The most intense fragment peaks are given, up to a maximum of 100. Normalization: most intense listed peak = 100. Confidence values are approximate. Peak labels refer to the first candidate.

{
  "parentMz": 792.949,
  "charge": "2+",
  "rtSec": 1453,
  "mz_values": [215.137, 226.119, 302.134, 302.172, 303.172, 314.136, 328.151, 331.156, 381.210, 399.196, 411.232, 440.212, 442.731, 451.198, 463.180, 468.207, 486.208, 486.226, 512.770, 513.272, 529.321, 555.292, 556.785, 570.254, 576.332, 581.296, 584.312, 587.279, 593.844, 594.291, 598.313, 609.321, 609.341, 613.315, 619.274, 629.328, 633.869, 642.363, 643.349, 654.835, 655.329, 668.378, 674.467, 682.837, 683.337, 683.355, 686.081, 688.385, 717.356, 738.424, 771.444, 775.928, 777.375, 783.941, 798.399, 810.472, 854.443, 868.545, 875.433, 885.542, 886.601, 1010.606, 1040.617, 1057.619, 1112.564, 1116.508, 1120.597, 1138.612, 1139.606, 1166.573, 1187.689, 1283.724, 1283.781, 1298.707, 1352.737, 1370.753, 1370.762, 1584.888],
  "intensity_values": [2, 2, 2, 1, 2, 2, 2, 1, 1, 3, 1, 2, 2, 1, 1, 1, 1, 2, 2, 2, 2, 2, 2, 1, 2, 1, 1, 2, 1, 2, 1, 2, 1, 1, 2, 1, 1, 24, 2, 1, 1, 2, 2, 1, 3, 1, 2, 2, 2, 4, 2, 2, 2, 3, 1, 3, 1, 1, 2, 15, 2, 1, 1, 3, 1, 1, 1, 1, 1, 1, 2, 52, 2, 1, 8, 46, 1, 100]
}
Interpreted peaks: 1584.89 [parent] | 1283.72 [y12] | 1370.75 [y13] | 642.36 [y12²⁺] | 885.54 [y8] | 1352.74 [y13-H2O] | 783.94 [parent-H2O²⁺] | 1057.62 [y10] | 328.15 [int(PET)] | 314.14 [int(SPE)] | 529.32 [y10²⁺] | 302.13 [int(ETA)] | 215.14 [b2] | 381.21 [b4-H2O] | 1040.62 [y10-NH3] | 593.84 [y11²⁺] | 654.84 [b13-NH3²⁺] | 302.17 [b3]
Plausible peptides: {"TISPETAPDKATIIK": "high"}
Molecular formula: C70H121N17O24
Calculated monoisotopic mass: 1583.8770 Da
Bond coverage: 5 of 14
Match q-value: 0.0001
Source protein: Argininosuccinate synthase (argG, Q57FU2)
Protein positions: 212-226
Organism: Brucella abortus
Order not shown by the fragments: T1-I2, T6-A7, P8-K15

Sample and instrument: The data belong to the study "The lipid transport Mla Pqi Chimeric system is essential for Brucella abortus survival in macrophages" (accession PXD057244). Taxonomy: Brucella abortus. Sample details: material: cell lysate; extract: Strep-tag affinity pull-down of MpcA (MagStrep XT beads). The proteins were cleaved with trypsin. Data were collected on timsTOF Pro.